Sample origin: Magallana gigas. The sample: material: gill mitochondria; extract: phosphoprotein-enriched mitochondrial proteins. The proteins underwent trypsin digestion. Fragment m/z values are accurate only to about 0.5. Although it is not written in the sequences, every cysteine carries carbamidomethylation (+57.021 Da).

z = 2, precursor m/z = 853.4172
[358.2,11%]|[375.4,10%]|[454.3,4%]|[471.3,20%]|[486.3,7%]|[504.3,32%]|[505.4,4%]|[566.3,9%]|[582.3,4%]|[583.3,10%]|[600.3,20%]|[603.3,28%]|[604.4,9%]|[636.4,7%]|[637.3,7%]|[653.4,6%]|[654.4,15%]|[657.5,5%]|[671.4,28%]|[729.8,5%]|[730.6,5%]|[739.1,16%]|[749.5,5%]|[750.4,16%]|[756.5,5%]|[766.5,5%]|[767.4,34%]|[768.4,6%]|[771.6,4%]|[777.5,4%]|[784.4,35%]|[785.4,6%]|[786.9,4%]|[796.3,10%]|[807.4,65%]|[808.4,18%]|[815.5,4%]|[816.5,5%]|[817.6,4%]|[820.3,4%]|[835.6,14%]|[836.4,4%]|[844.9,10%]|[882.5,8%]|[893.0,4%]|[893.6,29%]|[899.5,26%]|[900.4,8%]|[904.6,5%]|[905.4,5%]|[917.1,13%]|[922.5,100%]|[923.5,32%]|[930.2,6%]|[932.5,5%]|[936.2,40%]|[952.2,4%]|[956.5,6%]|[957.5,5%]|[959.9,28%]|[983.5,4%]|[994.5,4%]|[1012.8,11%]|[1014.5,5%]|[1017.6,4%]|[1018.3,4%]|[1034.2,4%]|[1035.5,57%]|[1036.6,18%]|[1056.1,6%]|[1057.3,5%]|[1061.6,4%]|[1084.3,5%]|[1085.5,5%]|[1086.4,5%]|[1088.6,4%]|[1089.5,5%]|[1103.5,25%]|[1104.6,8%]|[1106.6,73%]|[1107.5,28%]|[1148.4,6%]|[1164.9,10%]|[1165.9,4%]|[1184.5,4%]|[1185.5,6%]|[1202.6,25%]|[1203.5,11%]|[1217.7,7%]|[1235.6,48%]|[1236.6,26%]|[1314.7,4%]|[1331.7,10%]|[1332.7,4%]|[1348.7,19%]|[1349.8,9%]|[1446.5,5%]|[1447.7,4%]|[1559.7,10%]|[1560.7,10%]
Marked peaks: b3 (358.2), y3 (375.4), b4-NH3 (454.3), b4 (471.3), y4-H2O (486.3), y4 (504.3), y4 M+1 (505.4), b5-H2O (582.3), b5-NH3 (583.3), b5 (600.3), y5 (603.3), y5 M+1 (604.4), b6-H2O (653.4), b6-NH3 (654.4), b6 (671.4), y13^2 (739.1), y6 (750.4), b7-H2O (766.5), b7-NH3 (767.4), b7-NH3 M+1 (768.4), b7 (784.4), b7 M+1 (785.4), y7 (807.4), y7 M+1 (808.4), b8-NH3 (882.5), b8 (899.5), b8 M+1 (900.4), y8 (922.5), y8 M+1 (923.5), b9 (956.5), b9 M+1 (957.5), y9-H2O (1017.6), y9 (1035.5), y9 M+1 (1036.6), b10-NH3 (1086.4), y10-H2O (1088.6), b10 (1103.5), b10 M+1 (1104.6), y10 (1106.6), y10 M+1 (1107.5), b11-H2O (1184.5), b11-NH3 (1185.5), b11 (1202.6), b11 M+1 (1203.5), y11-H2O (1217.7), y11 (1235.6), y11 M+1 (1236.6), b12-NH3 (1314.7), b12 or y12-NH3 (1331.7), y12 (1348.7), y12 M+1 (1349.8), b13 (1446.5), b14 (1559.7), b14 M+1 (1560.7)
Potential peptides:
1) DNQLEALDGFVEDLK (99%)
Precursor mass error: -0.5 ppm; Cleavages seen: 13 of 14; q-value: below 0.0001; Stretches of unproven order: D1-N2